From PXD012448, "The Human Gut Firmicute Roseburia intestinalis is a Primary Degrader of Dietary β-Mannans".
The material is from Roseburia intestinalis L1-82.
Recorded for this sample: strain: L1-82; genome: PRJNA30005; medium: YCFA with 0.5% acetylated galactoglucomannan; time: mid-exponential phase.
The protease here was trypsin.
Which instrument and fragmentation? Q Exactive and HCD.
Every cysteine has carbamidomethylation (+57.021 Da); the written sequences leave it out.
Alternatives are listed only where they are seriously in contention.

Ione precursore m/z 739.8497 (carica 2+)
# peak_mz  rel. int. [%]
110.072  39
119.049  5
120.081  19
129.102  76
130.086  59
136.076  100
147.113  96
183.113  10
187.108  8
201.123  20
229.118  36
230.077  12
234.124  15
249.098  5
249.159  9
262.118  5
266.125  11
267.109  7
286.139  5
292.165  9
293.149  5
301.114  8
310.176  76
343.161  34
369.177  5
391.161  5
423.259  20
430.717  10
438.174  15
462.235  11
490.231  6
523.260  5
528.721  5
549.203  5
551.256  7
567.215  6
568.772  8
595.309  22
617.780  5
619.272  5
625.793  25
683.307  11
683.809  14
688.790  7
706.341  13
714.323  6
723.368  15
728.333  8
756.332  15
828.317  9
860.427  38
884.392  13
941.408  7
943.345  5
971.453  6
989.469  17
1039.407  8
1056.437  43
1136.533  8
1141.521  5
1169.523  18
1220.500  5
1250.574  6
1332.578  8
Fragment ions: 147.11 = y1; 310.18 = y2; 423.26 = y3; 595.31 = y5; 723.37 = y6; 860.43 = y7; 430.72 = y7^2; 989.47 = y8; 1136.53 = y9; 568.77 = y9^2; 1250.57 = y10; 625.79 = y10^2; 683.31 = y11^2; 229.12 = b2; 343.16 = b3; 490.23 = b4; 619.27 = b5; 756.33 = b6; 884.39 = b7; 941.41 = b8; 1056.44 = b9; 528.72 = b9^2; 1169.52 = b10; 1332.58 = b11; 129.10 = y1-H2O; 130.09 = y1-NH3; 292.17 = y2-H2O; 293.15 = y2-NH3; 706.34 = y6-NH3; 971.45 = y8-H2O; 1039.41 = b9-NH3; 201.12 = a2; 462.24 = a4; 728.33 = a6; 1141.52 = a10; 230.08 = int. DN; 234.12 = int. NF-CO; 249.10 = int. EH-H2O; 262.12 = int. NF; 266.13 = int. HQ; 267.11 = int. EH; 286.14 = int. GDI; 301.11 = int. QGD; 391.16 = int. NFE; 438.17 = int. HQGD; 110.07 = immonium H; 120.08 = immonium F; 136.08 = immonium Y; 683.81 = y11^2 13C
Proposed peptide: LDNFEHQGDIYK (0.99)
PTMs: none
Theoretical neutral mass: 1477.6838 Da
Share of listed intensity explained: 91%
Measured neutral mass: 1477.685 Da